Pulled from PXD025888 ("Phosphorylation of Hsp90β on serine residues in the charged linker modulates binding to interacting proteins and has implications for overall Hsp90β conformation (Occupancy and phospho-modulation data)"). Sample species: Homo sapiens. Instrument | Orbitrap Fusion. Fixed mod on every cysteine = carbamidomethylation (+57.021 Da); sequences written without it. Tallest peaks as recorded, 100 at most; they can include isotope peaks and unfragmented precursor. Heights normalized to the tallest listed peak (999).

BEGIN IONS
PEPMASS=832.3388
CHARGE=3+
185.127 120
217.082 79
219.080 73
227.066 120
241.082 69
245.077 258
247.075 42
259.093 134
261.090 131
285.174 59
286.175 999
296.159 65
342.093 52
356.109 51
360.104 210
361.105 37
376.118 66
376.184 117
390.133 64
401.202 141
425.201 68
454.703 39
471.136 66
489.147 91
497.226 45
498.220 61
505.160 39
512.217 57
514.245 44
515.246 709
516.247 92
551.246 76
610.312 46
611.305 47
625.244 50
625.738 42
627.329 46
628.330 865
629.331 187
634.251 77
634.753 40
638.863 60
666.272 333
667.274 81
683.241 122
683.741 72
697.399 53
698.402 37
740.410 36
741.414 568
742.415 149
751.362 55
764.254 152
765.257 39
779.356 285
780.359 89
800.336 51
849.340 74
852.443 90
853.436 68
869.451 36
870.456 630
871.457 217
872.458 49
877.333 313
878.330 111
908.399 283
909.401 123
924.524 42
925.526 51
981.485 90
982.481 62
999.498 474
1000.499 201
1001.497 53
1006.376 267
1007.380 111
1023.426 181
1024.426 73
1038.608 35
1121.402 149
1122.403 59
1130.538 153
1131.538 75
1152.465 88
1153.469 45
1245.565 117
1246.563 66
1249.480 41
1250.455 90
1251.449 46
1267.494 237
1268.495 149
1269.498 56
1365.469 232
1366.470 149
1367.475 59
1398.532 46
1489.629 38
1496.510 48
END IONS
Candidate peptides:
1. R(+10)EEGS(ph)DIEDEDMEELLNDTR(+10), probability 0.99
PTMs: a heavy SILAC label on R1, phosphorylation on S5 and a heavy SILAC label on R20
Chemical formula: C82[13C]12H152N19[15N]8O47PS
Error: -0.5 ppm
Intensity explained: 92%
Order not shown by the fragments: R1-E2, G4-D6
Peak annotations:
185.127,y1 +R(+10)
286.175,y2 +T
401.202,y3 +D
515.246,y4 +N
628.330,y5 +L
741.414,y6 +L
870.456,y7 +E
999.498,y8 +E
1130.538,y9 +M
1245.565,y10 +D
1489.629,y12 +DE
296.159,b2 +R(+10)E
425.201,b3 +E
764.254,b6 +GS(ph)D
877.333,b7 +I
1006.376,b8 +E
1121.402,b9 +D
1250.455,b10 +E
1365.469,b11 +D
683.241,b11++
1496.510,b12 +M
498.220,y4-NH3
610.312,y5-H2O
611.305,y5-NH3
852.443,y7-H2O
981.485,y8-H2O
551.246,b5-H3PO4
666.272,b6-H3PO4
779.356,b7-H3PO4
908.399,b8-H3PO4
454.703,b8-H3PO4++
1023.426,b9-H3PO4
512.217,b9-H3PO4++
1152.465,b10-H3PO4
1267.494,b11-H3PO4
634.251,b11-H3PO4++
1398.532,b12-H3PO4
849.340,a7
217.082,int DT
219.080,int DM-CO
227.066,int ED-H2O
241.082,int EE-H2O
245.077,int ED
247.075,int DM
259.093,int EE
261.090,int ME
342.093,int DED-H2O
360.104,int DED
376.118,int EDM
390.133,int MEE
489.147,int EDED
505.160,int EDME
361.105,int DED 13C
516.247,y4 13C
629.331,y5 13C
634.753,b11-H3PO4++ 13C
667.274,b6-H3PO4 13C
683.741,b11++ 13C
742.415,y6 13C
765.257,b6 13C
780.359,b7-H3PO4 13C
853.436,y7-H2O 13C
871.457,y7 13C
872.458,y7 13C2
878.330,b7 13C
909.401,b8-H3PO4 13C
982.481,y8-H2O 13C
1000.499,y8 13C
1001.497,y8 13C2
1007.380,b8 13C
1024.426,b9-H3PO4 13C
1122.403,b9 13C
1131.538,y9 13C
1153.469,b10-H3PO4 13C
1246.563,y10 13C
1251.449,b10 13C
1268.495,b11-H3PO4 13C
1269.498,b11-H3PO4 13C2
1366.470,b11 13C
1367.475,b11 13C2